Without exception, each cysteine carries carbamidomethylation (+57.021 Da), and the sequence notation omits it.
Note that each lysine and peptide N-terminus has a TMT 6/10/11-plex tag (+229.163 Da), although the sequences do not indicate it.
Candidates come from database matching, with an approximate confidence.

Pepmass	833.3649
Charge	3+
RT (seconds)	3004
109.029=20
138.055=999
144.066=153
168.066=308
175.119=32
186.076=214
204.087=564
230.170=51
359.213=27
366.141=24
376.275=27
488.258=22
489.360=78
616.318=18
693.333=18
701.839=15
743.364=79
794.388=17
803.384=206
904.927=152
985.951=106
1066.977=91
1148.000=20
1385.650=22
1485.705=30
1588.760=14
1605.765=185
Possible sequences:
1. EEQFN(+1095.40)STYR, 90%
Modifications: an N-glycan of composition HexNAc3Hex3 on N5
Elemental formula: C100[13C]4H161N18[15N]O51
Calculated mass: 2497.0693 Da
Precursor mass error: +1.4 ppm
Cleavages seen: 4 of 8
Observed mass: 2497.073 Da
Stretches of unproven order: F4-Y8
Ions assigned:
oxonium HexNAc fragment	138.055
oxonium HexNAc fragment	144.066
oxonium HexNAc-2H2O	168.066
y1	175.119
oxonium HexNAc-H2O	186.076
oxonium HexNAc	204.087
tag ion	230.170
b1	359.213
oxonium HexHexNAc	366.141
b2	488.258
b3	616.318
Y0^2	701.839
Y1^2	803.384
Y2^2	904.927
Y3^2	985.951
Y4^2	1066.977
Y5^2	1148.000
Y1	1605.765

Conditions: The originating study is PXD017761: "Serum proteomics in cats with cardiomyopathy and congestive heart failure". Species sampled: Felis catus. Recorded for this sample: material: serum. Protein cleavage by trypsin. The peptides were measured on Q Exactive.